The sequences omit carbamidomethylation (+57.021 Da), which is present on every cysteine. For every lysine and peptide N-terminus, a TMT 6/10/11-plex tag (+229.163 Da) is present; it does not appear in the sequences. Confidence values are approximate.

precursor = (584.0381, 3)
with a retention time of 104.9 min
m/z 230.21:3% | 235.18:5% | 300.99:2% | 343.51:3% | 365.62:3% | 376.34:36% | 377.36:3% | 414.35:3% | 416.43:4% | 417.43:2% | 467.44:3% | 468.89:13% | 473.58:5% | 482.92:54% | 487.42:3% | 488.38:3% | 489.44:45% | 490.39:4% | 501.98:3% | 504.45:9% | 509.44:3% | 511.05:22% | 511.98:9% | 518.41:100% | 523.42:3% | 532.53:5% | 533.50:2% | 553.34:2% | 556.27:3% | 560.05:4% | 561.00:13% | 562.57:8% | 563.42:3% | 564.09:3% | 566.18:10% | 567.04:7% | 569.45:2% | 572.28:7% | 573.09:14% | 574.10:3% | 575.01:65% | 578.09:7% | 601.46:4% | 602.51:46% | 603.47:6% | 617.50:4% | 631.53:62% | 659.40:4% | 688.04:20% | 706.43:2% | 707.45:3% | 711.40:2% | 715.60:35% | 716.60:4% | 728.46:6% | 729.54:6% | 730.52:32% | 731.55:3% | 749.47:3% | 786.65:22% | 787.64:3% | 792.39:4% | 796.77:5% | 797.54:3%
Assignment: VVSSGAPHAILLK (prob. 99%)
Molecular formula: C75[13C]8H142N18[15N]2O20
Error: +0.4 ppm
Bonds covered: 7 of 12
Measured neutral mass: 1749.092 Da
Order not shown by the fragments: V1-G5, P7-H8
Interpreted peaks:
376.34	y1
489.44	y2
602.51	y3
715.60	y4
786.65	y5
511.05	y7^2+
659.40	b5
730.52	b6
482.92	b8^2+
518.41	b9^2+
631.53	b11^2+
688.04	b12^2+
487.42	a3
575.01	b10^2+ or y9^2+
377.36	y1 isotope
490.39	y2 isotope
603.47	y3 isotope
716.60	y4 isotope
731.55	b6 isotope
787.64	y5 isotope

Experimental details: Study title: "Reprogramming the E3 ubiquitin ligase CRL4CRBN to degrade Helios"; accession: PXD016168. Taxonomy: Homo sapiens. The peptides come from proteins digested with trypsin. Precursors were fragmented using CID; instrument: Orbitrap Fusion Lumos. Fragment m/z values are accurate only to about 0.5.